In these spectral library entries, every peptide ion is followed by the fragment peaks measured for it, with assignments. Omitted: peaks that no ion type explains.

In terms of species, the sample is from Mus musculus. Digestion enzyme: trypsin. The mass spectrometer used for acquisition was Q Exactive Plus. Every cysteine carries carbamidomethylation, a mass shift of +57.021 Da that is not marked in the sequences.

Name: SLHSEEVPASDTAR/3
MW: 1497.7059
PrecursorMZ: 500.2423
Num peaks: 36
110.071 26 imm. H
141.102 36 int PA-CO
169.097 24 int PA
173.128 44 a2
175.118 25 y1
189.087 48 int SE-CO
201.123 11 b2
217.081 70 int SE
225.099 9 int HS
229.131 5 y2-NH3
246.154 5 y2
270.107 6 int DTA-H2O
288.119 14 int DTA
320.172 11 b3-H2O
338.181 30 b3
347.203 37 y3
350.173 7 y7-H2O^2
359.180 36 y7^2
371.155 8 int PASD
425.214 11 b4
440.213 8 b8^2
462.230 13 y4
483.184 17 int HSEE
536.245 13 b5-H2O
549.262 89 y5
554.255 19 b5
602.290 9 y6-H2O
620.299 86 y6
665.288 15 b6-H2O
683.298 77 b6
699.337 6 y7-H2O
700.330 5 y7-NH3
717.351 100 y7
754.368 10 a7
764.358 11 b7-H2O
782.368 28 b7
P(correct): 99%